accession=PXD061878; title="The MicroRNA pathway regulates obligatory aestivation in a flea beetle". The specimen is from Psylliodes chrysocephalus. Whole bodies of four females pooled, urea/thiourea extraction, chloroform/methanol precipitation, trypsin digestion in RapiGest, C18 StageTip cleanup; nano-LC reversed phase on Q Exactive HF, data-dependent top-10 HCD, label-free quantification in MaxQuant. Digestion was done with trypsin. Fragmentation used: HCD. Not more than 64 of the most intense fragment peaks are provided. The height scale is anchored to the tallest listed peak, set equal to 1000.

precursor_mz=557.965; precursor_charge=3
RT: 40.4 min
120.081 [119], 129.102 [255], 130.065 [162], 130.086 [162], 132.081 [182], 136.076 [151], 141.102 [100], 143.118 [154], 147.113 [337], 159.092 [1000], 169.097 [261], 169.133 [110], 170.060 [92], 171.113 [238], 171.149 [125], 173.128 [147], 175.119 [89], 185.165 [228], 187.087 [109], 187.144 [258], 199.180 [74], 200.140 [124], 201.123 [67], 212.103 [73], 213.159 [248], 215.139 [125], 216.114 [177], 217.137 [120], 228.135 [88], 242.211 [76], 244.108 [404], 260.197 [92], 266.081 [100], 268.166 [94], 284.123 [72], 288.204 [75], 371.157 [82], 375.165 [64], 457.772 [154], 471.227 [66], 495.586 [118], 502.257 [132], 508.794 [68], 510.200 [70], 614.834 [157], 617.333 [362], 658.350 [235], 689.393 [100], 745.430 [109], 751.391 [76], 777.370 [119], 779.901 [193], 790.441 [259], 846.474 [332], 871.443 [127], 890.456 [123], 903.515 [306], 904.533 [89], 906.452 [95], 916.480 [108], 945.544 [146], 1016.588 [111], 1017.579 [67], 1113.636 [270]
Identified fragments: imm. W 159.092, y5 617.333, y1 147.113, y7 846.474, y10 1113.636, y1-H2O 129.102, b2 171.113, y12(2+) 658.350, y14(2+) 779.901, y1-NH3 130.086, y11(2+) 614.834, a2 143.118, y8 945.544, y9 1016.588, y6 745.430, internal PAV 268.166, internal SDPA 371.157, y13(2+) 751.391, internal DPA 284.123, y9(2+) 508.794, internal PMLE 471.227
Best candidate: LGWSDPAVTKPMLEK
Chance of being right: 0.75
Precursor neutral mass: 1670.873 Da